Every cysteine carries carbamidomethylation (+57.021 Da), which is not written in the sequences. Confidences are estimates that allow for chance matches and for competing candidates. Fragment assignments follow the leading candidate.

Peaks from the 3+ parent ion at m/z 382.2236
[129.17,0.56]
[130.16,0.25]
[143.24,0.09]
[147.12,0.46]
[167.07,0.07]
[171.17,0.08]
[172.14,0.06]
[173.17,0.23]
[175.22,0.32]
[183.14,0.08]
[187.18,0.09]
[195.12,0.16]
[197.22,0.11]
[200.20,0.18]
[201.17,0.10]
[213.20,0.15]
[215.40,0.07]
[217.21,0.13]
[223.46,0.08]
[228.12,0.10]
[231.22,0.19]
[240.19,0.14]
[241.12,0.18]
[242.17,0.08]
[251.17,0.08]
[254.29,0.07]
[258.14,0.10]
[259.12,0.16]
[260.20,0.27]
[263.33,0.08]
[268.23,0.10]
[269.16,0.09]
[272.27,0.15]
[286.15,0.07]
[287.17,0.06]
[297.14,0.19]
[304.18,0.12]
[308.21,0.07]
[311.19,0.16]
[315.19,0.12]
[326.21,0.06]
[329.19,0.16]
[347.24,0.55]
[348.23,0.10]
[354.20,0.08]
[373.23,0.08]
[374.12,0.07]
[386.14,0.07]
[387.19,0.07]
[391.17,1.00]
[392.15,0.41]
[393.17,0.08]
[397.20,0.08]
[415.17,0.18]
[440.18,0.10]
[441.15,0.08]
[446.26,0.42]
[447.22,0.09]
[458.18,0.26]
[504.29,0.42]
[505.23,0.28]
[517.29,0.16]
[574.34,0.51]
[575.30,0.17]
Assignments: y(1) 147.12, y(2) 260.20, y(3) 347.24, y(4) 446.26, y(5) 517.29, y(5)++ 259.12, y(6) 574.34, b(2) 200.20, b(3) 329.19, b(4) 458.18, b(5)++ 286.15, y(1)-H2O 129.17, b(2)-NH3 183.14, b(3)-H2O 311.19, b(4)-H2O 440.18, y(4) iso1 447.22, y(6) iso1 575.30
Rank 1: AKEEIGAVSIK
Match confidence: very strong
Mods: none | Molecular formula: C50H89N13O17 | Calculated monoisotopic mass: 1143.6499 Da | Error: -0.8 ppm | Intensity explained: 38% | Bonds covered: 9 of 10 | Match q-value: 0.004 | Protein match: Triadin (TRDN, Q13061) | Location: 429-439 | Protein's organism: Homo sapiens | Observed mass: 1143.649 Da | Order not fixed by the main ion series: A1-K2

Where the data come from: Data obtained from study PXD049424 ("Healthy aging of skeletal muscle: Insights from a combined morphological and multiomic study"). Derived from Homo sapiens. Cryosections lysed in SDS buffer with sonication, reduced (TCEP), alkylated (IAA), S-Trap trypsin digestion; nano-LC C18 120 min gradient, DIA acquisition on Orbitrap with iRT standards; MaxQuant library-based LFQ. The digest was prepared with trypsin. Instrument: Orbitrap Fusion Lumos, HCD. MS2 resolution: low (0.5 m/z tolerance).